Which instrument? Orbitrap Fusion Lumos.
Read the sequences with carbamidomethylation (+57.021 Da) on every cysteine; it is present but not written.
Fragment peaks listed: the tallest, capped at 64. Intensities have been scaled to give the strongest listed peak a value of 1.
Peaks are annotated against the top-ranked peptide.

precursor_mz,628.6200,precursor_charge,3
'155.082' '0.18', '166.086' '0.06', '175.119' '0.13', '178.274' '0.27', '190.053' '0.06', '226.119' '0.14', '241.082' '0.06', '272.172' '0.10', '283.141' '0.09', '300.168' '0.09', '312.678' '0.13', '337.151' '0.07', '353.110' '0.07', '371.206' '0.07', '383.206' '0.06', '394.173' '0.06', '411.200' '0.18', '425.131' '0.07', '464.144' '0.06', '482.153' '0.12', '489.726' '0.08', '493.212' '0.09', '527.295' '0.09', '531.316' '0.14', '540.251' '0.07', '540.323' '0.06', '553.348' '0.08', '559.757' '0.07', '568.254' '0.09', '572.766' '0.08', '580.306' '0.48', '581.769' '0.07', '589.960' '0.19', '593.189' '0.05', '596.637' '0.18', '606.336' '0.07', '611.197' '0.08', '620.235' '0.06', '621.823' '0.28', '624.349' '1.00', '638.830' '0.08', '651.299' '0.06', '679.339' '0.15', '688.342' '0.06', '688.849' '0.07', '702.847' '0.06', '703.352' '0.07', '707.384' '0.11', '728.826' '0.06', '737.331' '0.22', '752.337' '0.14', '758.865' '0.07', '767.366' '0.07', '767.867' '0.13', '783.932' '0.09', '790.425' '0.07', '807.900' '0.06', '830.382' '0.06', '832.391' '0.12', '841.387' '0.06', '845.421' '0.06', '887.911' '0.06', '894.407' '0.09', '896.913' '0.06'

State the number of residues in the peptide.
The peptide is 18 residues long.

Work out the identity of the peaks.
624.35 [y6] | 737.33 [y13²⁺] | 411.20 [b5] | 155.08 [b2] | 226.12 [b3] | 175.12 [y1] | 312.68 [y6²⁺] | 707.38 [y7-H3PO4] | 272.17 [y2] | 527.30 [y5] | 568.25 [int. PGEFH] | 283.14 [b4] | 489.73 [b10²⁺] | 540.25 [b11²⁺] | 581.77 [b12-H3PO4²⁺] | 688.85 [y13-H3PO4²⁺ iso1] | 606.34 [y6-H2O] | 688.34 [y13-H3PO4²⁺] | 394.17 [b5-NH3] | 383.21 [a5] | 841.39 [b9]

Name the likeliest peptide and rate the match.
PGAGQPGEFHTT(ph)PPGTPR 0.95